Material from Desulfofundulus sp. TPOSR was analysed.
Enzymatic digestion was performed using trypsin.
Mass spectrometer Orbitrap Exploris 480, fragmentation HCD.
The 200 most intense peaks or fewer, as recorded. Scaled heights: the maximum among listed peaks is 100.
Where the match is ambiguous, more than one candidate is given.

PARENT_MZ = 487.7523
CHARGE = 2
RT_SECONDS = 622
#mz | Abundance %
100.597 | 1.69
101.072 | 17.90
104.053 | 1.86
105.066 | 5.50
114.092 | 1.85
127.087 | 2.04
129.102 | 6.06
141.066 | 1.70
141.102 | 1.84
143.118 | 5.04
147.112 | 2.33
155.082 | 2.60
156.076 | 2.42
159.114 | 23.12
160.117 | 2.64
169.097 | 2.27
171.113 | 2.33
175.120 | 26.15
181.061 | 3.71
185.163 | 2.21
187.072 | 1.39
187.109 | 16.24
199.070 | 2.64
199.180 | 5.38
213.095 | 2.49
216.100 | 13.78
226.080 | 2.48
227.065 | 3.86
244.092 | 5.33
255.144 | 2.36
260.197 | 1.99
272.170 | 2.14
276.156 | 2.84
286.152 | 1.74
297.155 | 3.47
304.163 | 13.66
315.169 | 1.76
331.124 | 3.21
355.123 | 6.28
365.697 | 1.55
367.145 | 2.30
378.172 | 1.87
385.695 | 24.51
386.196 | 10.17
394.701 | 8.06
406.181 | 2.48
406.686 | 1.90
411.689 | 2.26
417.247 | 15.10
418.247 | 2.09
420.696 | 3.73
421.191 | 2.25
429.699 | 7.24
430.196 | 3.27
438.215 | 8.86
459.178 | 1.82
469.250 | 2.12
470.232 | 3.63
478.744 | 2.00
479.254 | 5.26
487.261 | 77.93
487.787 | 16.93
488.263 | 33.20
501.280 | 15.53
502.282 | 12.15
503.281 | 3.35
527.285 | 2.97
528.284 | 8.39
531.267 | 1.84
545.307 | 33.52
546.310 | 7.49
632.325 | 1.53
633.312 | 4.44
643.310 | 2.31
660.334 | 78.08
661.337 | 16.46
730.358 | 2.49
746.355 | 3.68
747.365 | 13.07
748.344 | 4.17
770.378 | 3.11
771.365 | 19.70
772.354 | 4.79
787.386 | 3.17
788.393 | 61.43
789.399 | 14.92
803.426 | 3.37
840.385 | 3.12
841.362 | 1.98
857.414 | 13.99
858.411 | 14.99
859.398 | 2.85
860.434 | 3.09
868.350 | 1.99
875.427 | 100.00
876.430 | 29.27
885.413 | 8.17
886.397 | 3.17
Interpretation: VSQDQLER
Certainty: confident, 99%
Elemental formula: C39H67N13O16 | Theoretical neutral mass: 973.4829 Da | Intensity explained: 64% | Backbone bonds with an ion: 7 of 7 | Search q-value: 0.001 | Order taken from the database: none
Assignments:
imm. Q	101.072
a2	159.114
a2+i	160.117
b2-H2O	169.097
y1	175.120
b2	187.109
int(SQ)	216.100
int(QD)	244.092
y2-H2O	286.152
b3-H2O	297.155
y2	304.163
b3	315.169
int(SQD)	331.124
y6-H2O^2	385.695
y6-H2O^2+i	386.196
y6^2	394.701
y3	417.247
y3+i	418.247
y7-NH3^2	429.699
y7^2	438.215
precursor-H2O^2	478.744
y4-NH3	528.284
y4	545.307
y4+i	546.310
y5-NH3	643.310
y5	660.334
y5+i	661.337
y6-H2O	770.378
y6-NH3	771.365
y6	788.393
y6+i	789.399
y7-H2O	857.414
y7-H2O+i	858.411
y7	875.427
y7+i	876.430